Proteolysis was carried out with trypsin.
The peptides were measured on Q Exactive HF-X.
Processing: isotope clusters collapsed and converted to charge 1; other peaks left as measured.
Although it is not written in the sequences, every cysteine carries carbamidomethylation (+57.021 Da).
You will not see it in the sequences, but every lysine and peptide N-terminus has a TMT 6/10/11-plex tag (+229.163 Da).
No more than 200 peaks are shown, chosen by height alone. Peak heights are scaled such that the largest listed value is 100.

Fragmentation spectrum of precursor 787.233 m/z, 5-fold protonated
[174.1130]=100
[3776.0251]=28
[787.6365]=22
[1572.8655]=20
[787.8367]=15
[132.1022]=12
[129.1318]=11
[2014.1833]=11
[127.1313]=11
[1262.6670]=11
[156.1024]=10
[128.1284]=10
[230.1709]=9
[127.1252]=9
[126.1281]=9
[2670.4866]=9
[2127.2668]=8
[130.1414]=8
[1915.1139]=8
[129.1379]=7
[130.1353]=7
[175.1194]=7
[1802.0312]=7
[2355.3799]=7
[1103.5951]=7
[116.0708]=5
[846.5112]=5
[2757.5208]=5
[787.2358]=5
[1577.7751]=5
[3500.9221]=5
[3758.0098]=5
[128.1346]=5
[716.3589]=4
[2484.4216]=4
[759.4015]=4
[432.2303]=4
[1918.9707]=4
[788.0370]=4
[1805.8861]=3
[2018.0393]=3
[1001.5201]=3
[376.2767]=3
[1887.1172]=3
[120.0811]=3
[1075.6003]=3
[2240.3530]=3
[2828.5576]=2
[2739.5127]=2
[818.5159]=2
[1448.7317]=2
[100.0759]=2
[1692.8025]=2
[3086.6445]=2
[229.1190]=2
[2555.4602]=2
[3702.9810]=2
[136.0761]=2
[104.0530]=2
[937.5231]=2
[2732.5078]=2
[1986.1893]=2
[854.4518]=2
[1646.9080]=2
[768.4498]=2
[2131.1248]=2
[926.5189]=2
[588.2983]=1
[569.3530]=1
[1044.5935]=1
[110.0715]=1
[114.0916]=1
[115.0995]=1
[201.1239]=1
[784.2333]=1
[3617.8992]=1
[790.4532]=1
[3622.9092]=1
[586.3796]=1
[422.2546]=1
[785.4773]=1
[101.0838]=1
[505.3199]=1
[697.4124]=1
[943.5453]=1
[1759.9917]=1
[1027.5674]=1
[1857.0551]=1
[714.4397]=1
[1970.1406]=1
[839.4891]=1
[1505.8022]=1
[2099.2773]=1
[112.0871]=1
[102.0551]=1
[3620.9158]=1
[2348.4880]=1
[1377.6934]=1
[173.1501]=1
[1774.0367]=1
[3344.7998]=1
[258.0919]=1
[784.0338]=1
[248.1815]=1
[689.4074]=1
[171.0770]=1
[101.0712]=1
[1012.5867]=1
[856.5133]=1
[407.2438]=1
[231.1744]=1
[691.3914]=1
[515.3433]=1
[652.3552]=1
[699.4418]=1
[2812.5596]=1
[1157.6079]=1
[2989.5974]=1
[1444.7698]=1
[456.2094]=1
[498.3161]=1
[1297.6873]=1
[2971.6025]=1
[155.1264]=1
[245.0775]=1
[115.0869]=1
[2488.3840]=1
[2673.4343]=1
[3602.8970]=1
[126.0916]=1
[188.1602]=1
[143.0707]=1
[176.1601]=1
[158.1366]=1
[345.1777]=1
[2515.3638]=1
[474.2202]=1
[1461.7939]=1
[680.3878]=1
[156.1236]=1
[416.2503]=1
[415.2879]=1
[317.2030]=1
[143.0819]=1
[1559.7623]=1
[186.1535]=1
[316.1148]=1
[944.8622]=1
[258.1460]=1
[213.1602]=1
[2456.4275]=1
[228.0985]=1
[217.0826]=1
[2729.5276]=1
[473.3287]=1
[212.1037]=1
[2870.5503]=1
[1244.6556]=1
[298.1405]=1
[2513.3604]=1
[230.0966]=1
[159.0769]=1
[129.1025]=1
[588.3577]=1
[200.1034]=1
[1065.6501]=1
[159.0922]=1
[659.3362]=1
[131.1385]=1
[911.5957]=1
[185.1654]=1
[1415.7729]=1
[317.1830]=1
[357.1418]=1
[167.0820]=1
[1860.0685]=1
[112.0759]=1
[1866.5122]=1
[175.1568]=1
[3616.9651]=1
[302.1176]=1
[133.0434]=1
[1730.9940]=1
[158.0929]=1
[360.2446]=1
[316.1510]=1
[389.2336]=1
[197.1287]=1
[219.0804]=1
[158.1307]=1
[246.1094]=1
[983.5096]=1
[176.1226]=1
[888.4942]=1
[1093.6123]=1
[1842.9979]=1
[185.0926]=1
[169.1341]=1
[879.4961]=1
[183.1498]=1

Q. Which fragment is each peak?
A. 101.0712 [imm(Q)]; 102.0551 [imm(E)]; 104.0530 [imm(M)]; 112.0871 [imm(R-NH3)]; 120.0811 [imm(F)]; 126.1281 [reporter]; 127.1252 [reporter]; 127.1313 [reporter]; 128.1284 [reporter]; 128.1346 [reporter]; 129.1318 [reporter]; 129.1379 [reporter]; 130.1353 [reporter]; 130.1414 [reporter]; 131.1385 [reporter]; 133.0434 [imm(C(cam))]; 158.0929 [y1-NH3]; 175.1194 [y1]; 176.1226 [y1 13C]; 230.1709 [intact tag]; 231.1744 [intact tag 13C]; 316.1148 [internal DEA]; 317.2030 [b1]; 432.2303 [b2]; 498.3161 [y4-NH3]; 515.3433 [y4]; 569.3530 [y5-NH3]; 586.3796 [y5]; 697.4124 [y6-NH3]; 699.4418 [internal PPFK]; 714.4397 [y6]; 716.3589 [y14-NH3++]; 768.4498 [y7-NH3]; 785.4773 [y7]; 787.2358 [precursor^5]; 818.5159 [a4]; 839.4891 [y8-NH3]; 846.5112 [b4]; 856.5133 [y8]; 911.5957 [internal PPFKIV]; 926.5189 [y9-NH3]; 943.5453 [y9]; 1027.5674 [y10-NH3]; 1044.5935 [y10]; 1075.6003 [a6]; 1103.5951 [b6]; 1244.6556 [y12-H2O]; 1262.6670 [y12]; 1377.6934 [y13]; 1444.7698 [b9]; 1448.7317 [y14]; 1559.7623 [y15-H2O]; 1577.7751 [y15]; 1692.8025 [y16]; 1774.0367 [a10]; 1802.0312 [b10]; 1805.8861 [y17]; 1887.1172 [a11]; 1915.1139 [b11]; 1918.9707 [y18]; 1986.1893 [a12]; 2014.1833 [b12]; 2018.0393 [y19]; 2099.2773 [a13]; 2127.2668 [b13]; 2131.1248 [y20]; 2240.3530 [b14]; 2355.3799 [b15]; 2456.4275 [a16]; 2484.4216 [b16]; 2488.3840 [y21]; 2555.4602 [b17]; 2670.4866 [b18]; 2729.5276 [a19]; 2732.5078 [y23]; 2739.5127 [b19-H2O]; 2757.5208 [b19]; 2870.5503 [b20-H2O]; 2971.6025 [b21-H2O]; 2989.5974 [b21]; 3086.6445 [y26]; 3500.9221 [y28]; 3758.0098 [b29]

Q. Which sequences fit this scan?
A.
- SDGKPCPPFKIVILDEADSMTSAAQAALRR (confidence 0.99)

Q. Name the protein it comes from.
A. Replication factor C subunit 4 (RFC4, P35249), residues 136 to 165.

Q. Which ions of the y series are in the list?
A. y1, y4, y5, y6, y7, y8, y9, y10, y12, y13, y14, y15, y16, y17, y18, y19, y20, y21, y23, y26 and y28.